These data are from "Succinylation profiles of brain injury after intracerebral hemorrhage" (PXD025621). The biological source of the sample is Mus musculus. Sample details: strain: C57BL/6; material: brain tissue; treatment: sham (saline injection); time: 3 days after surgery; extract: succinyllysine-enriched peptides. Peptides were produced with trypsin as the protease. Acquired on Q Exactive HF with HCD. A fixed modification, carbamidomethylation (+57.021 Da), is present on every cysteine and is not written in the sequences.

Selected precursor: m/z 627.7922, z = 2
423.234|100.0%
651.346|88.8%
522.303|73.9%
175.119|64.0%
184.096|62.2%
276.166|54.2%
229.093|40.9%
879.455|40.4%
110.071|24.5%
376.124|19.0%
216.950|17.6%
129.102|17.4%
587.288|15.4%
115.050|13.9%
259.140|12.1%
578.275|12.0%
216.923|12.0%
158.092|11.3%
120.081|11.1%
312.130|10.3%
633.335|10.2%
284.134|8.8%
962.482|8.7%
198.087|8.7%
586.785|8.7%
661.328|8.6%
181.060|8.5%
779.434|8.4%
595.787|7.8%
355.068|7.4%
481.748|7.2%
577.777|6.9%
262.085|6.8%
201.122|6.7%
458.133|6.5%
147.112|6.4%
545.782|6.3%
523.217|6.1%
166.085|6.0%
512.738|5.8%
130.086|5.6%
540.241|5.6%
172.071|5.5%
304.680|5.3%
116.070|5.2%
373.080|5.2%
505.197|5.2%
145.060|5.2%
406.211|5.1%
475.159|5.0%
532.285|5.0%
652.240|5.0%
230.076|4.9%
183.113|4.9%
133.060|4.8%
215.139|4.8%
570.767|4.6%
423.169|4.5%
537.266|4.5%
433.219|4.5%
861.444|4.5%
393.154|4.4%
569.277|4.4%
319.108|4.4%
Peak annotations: 175.12 y1 +R | 276.17 y2 +T | 423.23 y3 +F | 522.30 y4 +V | 651.35 y5 +E | 879.46 y6 +K[Succinyl] | 570.77 y8 2+ +NM[Oxidation] | 115.05 b2 +GG | 229.09 b3 +N | 376.12 b4 +M[Oxidation] | 158.09 y1-NH3 | 259.14 y2-NH3 | 406.21 y3-NH3 | 633.34 y5-H2O | 861.44 y6-H2O | 312.13 b4-CH4SO | 540.24 b5-CH4SO | 172.07 internal-GN | 262.09 internal-NM[Oxidation] | 319.11 internal-GNM[Oxidation] | 505.20 internal-M[Oxidation]K[Succinyl]E | 120.08 immonium F
First choice: GGNM[Oxidation]K[Succinyl]EVFTR
Assignment confidence: confident
PTMs: oxidation on M4 and succinylation on K5 | Elemental formula: C52H83N15O19S | Calculated monoisotopic mass: 1253.5710 Da | Explained intensity: 61% | Cleavages seen: 8 of 9 | Protein match: Creatine kinase B-type (Ckb, Q04447) | Species: Mus musculus | Neutral mass: 1253.570 Da | Order not fixed by the main ion series: none